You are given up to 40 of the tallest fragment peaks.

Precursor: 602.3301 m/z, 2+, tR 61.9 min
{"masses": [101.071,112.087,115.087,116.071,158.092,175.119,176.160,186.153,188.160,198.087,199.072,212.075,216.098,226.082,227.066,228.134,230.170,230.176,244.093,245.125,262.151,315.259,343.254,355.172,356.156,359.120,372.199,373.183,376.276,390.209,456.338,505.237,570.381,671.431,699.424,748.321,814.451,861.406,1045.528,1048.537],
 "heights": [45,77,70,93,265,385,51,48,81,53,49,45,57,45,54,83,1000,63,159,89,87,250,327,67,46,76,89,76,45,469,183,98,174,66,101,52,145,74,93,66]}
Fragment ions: y(1)+ +R = 175.119, y(2)+ +S = 262.151, y(3)+ +Q = 390.209, y(4)+ +D = 505.237, y(6)+ +NE = 748.321, y(7)+ +L = 861.406, b(1)+ +[TMT6plex]-I = 343.254, b(2)+ +L = 456.338, b(3)+ +N = 570.381, b(4)+ +E = 699.424, b(5)+ +D = 814.451, y(1)-NH3+ = 158.092, y(2)-NH3+ = 245.125, y(3)-H2O+ = 372.199, y(3)-NH3+ = 373.183, a(1)+ = 315.259, a(4)+ = 671.431, int(QS-H2O) = 198.087, int(QS) = 216.098, int(NE-H2O) = 226.082, int(LN) = 228.134, int(NE) = 244.093, int(NED) = 359.120, imm. Q = 101.071, imm. R-NH3 = 112.087, tag ion = 230.170
Possible peptides:
* [TMT6plex]-ILNEDQSR (secure)
Calculated monoisotopic mass: 1202.6458 Da
Precursor error: -0.1 ppm
Intensity explained: 84%
Bonds covered: 7 of 7
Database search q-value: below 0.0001
Precursor neutral mass: 1202.646 Da
Order not shown by the fragments: none

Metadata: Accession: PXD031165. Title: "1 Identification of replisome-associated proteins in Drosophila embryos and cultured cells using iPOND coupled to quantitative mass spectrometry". The sample was obtained from Drosophila melanogaster. Sample details: material: whole embryos; time: 3-5 h after egg laying (post-MZT); extract: iPOND streptavidin pull-down of EdU-labelled nascent chromatin; multiplexed conditions: EdU pulse and thymidine chase replicates. Proteolysis: trypsin. How were the ions fragmented? By HCD.